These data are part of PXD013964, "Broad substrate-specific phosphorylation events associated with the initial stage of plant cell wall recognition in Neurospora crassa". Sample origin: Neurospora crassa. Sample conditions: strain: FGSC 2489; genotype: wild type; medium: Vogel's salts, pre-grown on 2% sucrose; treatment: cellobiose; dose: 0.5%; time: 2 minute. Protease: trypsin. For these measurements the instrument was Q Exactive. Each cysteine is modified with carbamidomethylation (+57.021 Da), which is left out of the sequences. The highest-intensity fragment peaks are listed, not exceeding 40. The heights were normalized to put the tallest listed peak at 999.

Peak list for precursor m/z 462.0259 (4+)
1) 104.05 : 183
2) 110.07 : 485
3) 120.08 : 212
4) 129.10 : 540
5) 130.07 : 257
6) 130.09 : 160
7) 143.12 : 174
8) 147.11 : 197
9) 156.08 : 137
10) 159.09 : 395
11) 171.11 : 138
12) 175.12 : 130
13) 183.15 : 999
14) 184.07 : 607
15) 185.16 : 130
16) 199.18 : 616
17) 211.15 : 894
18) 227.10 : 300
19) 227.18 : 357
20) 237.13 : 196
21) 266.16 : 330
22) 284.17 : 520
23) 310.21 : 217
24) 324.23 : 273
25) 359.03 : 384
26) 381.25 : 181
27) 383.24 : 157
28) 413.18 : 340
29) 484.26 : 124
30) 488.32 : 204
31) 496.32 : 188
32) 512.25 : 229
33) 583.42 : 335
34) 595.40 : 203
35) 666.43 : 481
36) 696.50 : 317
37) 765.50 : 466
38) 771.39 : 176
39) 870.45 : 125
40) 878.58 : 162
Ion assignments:
mz,ion
104.05,imm. M
110.07,imm. H
129.10,y1-H2O
130.09,y1-NH3
147.11,y1
159.09,imm. W
266.16,y2-H2O
284.17,y2
310.21,internal-VPL
381.25,internal-PLVA
383.24,y3
413.18,internal-PEW
484.26,b8++
488.32,y9++
496.32,y4
512.25,internal-PEWV
595.40,y5
666.43,y6
765.50,y7
771.39,b6
870.45,b7
878.58,y8
Putative peptide: MKPEWVVPLVAVLVHK
Confidence in the match: 0.99
Formula: C89H145N21O19S
Theoretical neutral mass: 1844.0746 Da
Precursor error: -0.1 ppm
Intensity explained: 48%
Bonds covered: 10 of 15
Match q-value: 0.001
Protein's organism: Neurospora crassa
Measured neutral mass: 1844.074 Da